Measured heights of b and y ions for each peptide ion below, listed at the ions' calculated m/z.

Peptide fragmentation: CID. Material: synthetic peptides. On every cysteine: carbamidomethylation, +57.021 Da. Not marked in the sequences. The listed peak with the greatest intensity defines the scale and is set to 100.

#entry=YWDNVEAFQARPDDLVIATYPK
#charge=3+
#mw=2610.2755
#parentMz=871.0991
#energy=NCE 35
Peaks
350.150,8.0 [b2]
407.229,1.0 [y3]
465.177,4.0 [b3]
508.277,1.0 [y4]
567.806,2.0 [y10++]
579.220,4.0 [b4]
616.332,3.0 [y11++]
678.288,12.0 [b5]
690.820,4.0 [b11++]
692.398,4.0 [y6]
694.383,10.0 [y12++]
729.901,9.0 [y13++]
739.347,2.0 [b12++]
791.466,4.0 [y7]
793.930,16.0 [y14++]
796.860,7.0 [b13++]
807.331,7.0 [b6]
854.374,17.0 [b14++]
902.983,25.0 [y16++]
904.550,9.0 [y8]
910.916,2.0 [b15++]
960.450,2.0 [b16++]
967.505,81.0 [y17++]
1017.039,16.0 [y18++]
1019.577,4.0 [y9]
1025.436,4.0 [b8]
1052.510,3.0 [b18++]
1074.060,9.0 [y19++]
1103.034,2.0 [b19++]
1131.574,100.0 [y20++]
1134.604,3.0 [y10]
1153.495,2.0 [b9]
1184.566,2.0 [b20++]
1224.532,8.0 [b10]
1231.657,10.0 [y11]
1233.092,7.0 [b21++]
1380.633,1.0 [b11]

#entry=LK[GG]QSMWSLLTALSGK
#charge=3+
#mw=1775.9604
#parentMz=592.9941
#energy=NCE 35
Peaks
204.134,7.0 [y2]
288.671,1.0 [y6++]
291.166,33.0 [y3]
345.213,3.0 [y7++]
351.684,2.0 [b5++]
356.229,10.0 [b2]
401.755,5.0 [y8++]
404.250,32.0 [y4]
444.723,17.0 [b6++]
445.271,14.0 [y9++]
475.287,51.0 [y5]
484.288,4.0 [b3]
488.239,18.0 [b7++]
538.311,19.0 [y10++]
544.781,43.0 [b8++]
571.320,9.0 [b4]
576.335,100.0 [y6]
601.324,16.0 [b9++]
651.847,42.0 [b10++]
687.366,15.0 [b11++]
689.419,82.0 [y7]
702.360,27.0 [b5]
711.376,3.0 [y13++]
743.908,28.0 [b12++]
787.424,15.0 [b13++]
802.503,13.0 [y8]
815.935,11.0 [b14++]
832.445,1.0 [y14++]
888.440,15.0 [b6]
889.535,22.0 [y9]
975.472,9.0 [b7]
1075.615,3.0 [y10]
1088.556,7.0 [b8]

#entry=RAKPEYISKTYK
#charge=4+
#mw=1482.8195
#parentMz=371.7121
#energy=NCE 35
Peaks
147.113,11.7 [y1]
206.116,14.3 [y3++]
227.150,9.1 [b4++]
228.146,11.7 [b2]
247.150,3.9 [y6+++]
249.138,6.5 [b6+++]
270.163,2.6 [y4++]
286.833,1.3 [b7+++]
291.672,9.1 [b5++]
310.176,29.9 [y2]
313.679,3.9 [y5++]
315.843,1.3 [b8+++]
356.240,36.4 [b3]
358.542,16.9 [b9+++]
373.203,1.3 [b6++]
376.869,11.7 [y9+++]
392.224,11.7 [b10+++]
411.224,50.6 [y3]
429.745,24.7 [b7++]
443.247,3.9 [y11+++]
446.579,46.8 [b11+++]
451.753,7.8 [y7++]
453.293,100.0 [b4]
473.261,22.1 [b8++]
516.274,2.6 [y8++]
537.309,90.9 [b9++]
539.319,5.2 [y4]
564.800,10.4 [y9++]
582.336,3.9 [b5]
587.833,3.9 [b10++]
626.351,6.5 [y5]
669.364,2.6 [b11++]
745.399,2.6 [b6]
858.483,3.9 [b7]

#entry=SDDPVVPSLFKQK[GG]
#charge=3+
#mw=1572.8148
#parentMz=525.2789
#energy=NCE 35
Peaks
203.066,19.0 [b2]
261.156,7.0 [y1]
318.093,27.0 [b3]
332.692,6.0 [y4++]
389.214,16.0 [y2]
415.146,4.0 [b4]
432.751,18.0 [y6++]
481.277,100.0 [y7++]
514.214,20.0 [b5]
517.309,51.0 [y3]
530.811,4.0 [y8++]
580.345,17.0 [y9++]
593.311,4.0 [b11++]
613.283,34.0 [b6]
628.872,78.0 [y10++]
657.340,31.0 [b12++]
664.378,14.0 [y4]
686.385,98.0 [y11++]
710.336,18.0 [b7]
743.899,10.0 [y12++]
777.462,15.0 [y5]
797.368,5.0 [b8]
864.494,3.0 [y6]
961.547,15.0 [y7]

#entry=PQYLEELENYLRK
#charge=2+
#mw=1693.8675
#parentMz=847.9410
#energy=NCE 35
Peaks
303.214,19.4 [y2]
389.182,52.2 [b3]
416.298,11.9 [y3]
468.269,3.0 [y7++]
502.266,20.9 [b4]
532.790,1.5 [y8++]
579.361,22.4 [y4]
597.312,7.5 [y9++]
631.309,28.4 [b5]
653.854,3.0 [y10++]
693.404,76.1 [y5]
735.385,79.1 [y11++]
760.351,37.3 [b6]
774.888,98.5 [b12++]
799.415,37.3 [y12++]
822.447,73.1 [y6]
873.435,19.4 [b7]
935.531,74.6 [y7]
1002.478,26.9 [b8]
1064.573,85.1 [y8]
1116.521,11.9 [b9]
1193.616,100.0 [y9]
1279.584,11.9 [b10]
1306.700,58.2 [y10]
1392.668,6.0 [b11]
1469.763,89.6 [y11]
1548.769,9.0 [b12]

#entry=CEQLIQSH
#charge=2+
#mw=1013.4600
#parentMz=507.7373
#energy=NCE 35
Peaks
156.077,16.0 [y1]
242.629,2.0 [y4++]
243.109,25.0 [y2]
290.081,50.0 [b2]
363.201,4.0 [y6++]
371.167,65.0 [y3]
418.139,56.0 [b3]
427.722,4.0 [y7++]
484.251,100.0 [y4]
531.223,52.0 [b4]
597.336,70.0 [y5]
644.307,47.0 [b5]
725.394,68.0 [y6]
772.366,15.0 [b6]
854.437,4.0 [y7]
859.398,14.0 [b7]

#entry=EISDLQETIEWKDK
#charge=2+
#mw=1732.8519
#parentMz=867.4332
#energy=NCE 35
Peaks
262.140,5.9 [y2]
390.235,14.7 [y3]
445.193,11.8 [b4]
558.277,11.8 [b5]
576.314,55.9 [y4]
588.798,2.9 [y9++]
645.340,41.2 [y10++]
686.336,5.9 [b6]
702.854,11.8 [y11++]
705.357,41.2 [y5]
736.867,2.9 [b12++]
746.370,100.0 [y12++]
794.380,5.9 [b13++]
802.912,29.4 [y13++]
815.378,11.8 [b7]
818.441,26.5 [y6]
916.426,5.9 [b8]
919.488,44.1 [y7]
1029.510,5.9 [b9]
1048.531,50.0 [y8]
1158.552,17.7 [b10]
1176.589,44.1 [y9]
1289.674,23.5 [y10]
1344.632,8.8 [b11]
1404.701,5.9 [y11]
1491.733,17.7 [y12]
1587.754,11.8 [b13]

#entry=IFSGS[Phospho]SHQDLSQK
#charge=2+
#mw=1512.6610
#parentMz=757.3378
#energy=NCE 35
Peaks
261.160,6.0 [b2]
275.171,9.0 [y2]
348.192,6.0 [b3]
362.203,29.0 [y3]
405.213,1.0 [b4]
428.220,3.0 [y7++]
462.684,10.0 [b8++]
475.287,48.0 [y4]
520.198,2.0 [b9++]
555.235,6.0 [y9++]
572.212,3.0 [b5]
576.740,3.0 [b10++]
583.746,18.0 [y10++]
590.314,17.0 [y5]
620.256,4.0 [b11++]
627.262,100.0 [y11++]
659.244,10.0 [b6]
684.285,15.0 [b12++]
700.796,37.0 [y12++]
718.373,25.0 [y6]
796.303,5.0 [b7]
855.432,12.0 [y7]
924.361,16.0 [b8]
942.464,6.0 [y8]
1039.388,36.0 [b9]
1109.462,2.0 [y9]
1152.472,22.0 [b10]
1166.484,8.0 [y10]
1239.504,5.0 [b11]
1253.516,11.0 [y11]
1367.563,8.0 [b12]

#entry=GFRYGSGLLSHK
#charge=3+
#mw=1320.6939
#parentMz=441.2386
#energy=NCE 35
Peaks
147.113,3.2 [y1]
242.648,17.7 [y4++]
284.172,4.8 [y2]
299.190,9.7 [y5++]
327.700,16.1 [y6++]
334.661,3.2 [b6++]
361.198,4.8 [b3]
363.172,6.5 [b7++]
371.204,61.3 [y3]
399.727,3.2 [y8++]
419.714,22.6 [b8++]
476.256,4.8 [b9++]
481.259,1.6 [y9++]
484.288,100.0 [y4]
519.772,1.6 [b10++]
524.262,1.6 [b4]
559.309,19.4 [y10++]
581.283,8.1 [b5]
588.301,12.9 [b11++]
597.372,30.6 [y5]
654.393,11.3 [y6]
668.315,12.9 [b6]
725.337,30.6 [b7]
741.425,1.6 [y7]
838.421,25.8 [b8]

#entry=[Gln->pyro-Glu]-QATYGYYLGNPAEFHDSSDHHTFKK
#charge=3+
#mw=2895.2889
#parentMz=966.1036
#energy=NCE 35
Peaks
399.224,4.0 [y6++]
422.276,1.0 [y3]
447.187,10.0 [b4]
504.209,40.0 [b5]
523.324,3.0 [y4]
543.770,2.0 [y9++]
601.283,6.0 [y10++]
660.383,7.0 [y5]
667.272,34.0 [b6]
669.813,6.0 [y11++]
743.347,11.0 [y12++]
797.442,14.0 [y6]
807.868,2.0 [y13++]
830.336,27.0 [b7]
843.387,2.0 [y14++]
891.913,35.0 [y15++]
905.889,11.0 [b16++]
912.469,1.0 [y7]
943.420,11.0 [b8]
948.935,42.0 [y16++]
949.405,33.0 [b17++]
977.446,46.0 [y17++]
999.501,1.0 [y8]
1000.441,3.0 [b9]
1033.988,74.0 [y18++]
1086.533,7.0 [y9]
1115.519,100.0 [y19++]
1118.964,3.0 [b20++]
1187.493,4.0 [b21++]
1197.051,24.0 [y20++]
1201.560,3.0 [y10]
1225.562,43.0 [y21++]
1338.619,2.0 [y11]
1375.599,5.0 [b24++]
1810.771,2.0 [b16]

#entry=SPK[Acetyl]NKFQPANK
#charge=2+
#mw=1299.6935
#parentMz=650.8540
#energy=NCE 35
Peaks
261.156,11.0 [y2]
332.193,3.0 [y3]
355.198,14.0 [b3]
429.246,96.0 [y4]
469.241,9.0 [b4]
473.759,1.0 [y8++]
485.261,2.0 [b8++]
520.780,3.0 [b9++]
557.304,7.0 [y5]
558.812,41.0 [y9++]
577.801,8.0 [b10++]
597.336,13.0 [b5]
607.338,24.0 [y10++]
704.373,30.0 [y6]
744.404,15.0 [b6]
832.468,13.0 [y7]
872.462,100.0 [b7]
946.510,38.0 [y8]
969.515,2.0 [b8]
1040.552,17.0 [b9]
1116.616,7.0 [y9]
1154.595,9.0 [b10]